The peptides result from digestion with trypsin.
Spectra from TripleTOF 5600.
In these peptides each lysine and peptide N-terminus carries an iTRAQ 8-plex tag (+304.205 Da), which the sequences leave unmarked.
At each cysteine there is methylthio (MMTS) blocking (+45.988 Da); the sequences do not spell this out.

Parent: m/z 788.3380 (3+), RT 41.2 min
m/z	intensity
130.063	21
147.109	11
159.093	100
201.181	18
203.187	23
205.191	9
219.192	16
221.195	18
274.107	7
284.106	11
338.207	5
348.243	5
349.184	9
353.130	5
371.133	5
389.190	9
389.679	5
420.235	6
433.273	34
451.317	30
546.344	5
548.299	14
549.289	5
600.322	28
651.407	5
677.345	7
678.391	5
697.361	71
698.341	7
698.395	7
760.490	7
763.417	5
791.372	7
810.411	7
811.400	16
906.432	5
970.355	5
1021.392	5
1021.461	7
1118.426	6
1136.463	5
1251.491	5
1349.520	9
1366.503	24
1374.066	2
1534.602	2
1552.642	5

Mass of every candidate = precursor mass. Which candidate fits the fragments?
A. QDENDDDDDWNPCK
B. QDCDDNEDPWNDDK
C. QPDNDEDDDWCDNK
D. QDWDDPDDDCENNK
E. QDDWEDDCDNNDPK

Candidate A.

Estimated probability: 0.99
Matched peaks:
- imm. W, 159.093
- y3+, 697.361
- b1+, 433.273
- y1+, 451.317
- y2+, 600.322
- b9+, 1366.503
- y4+, 811.400
- b2+, 548.299
- y3++, 349.184
- b3+, 677.345
- b4+, 791.372
- b8+, 1251.491
- b7+, 1136.463
- b10-H2O+, 1534.602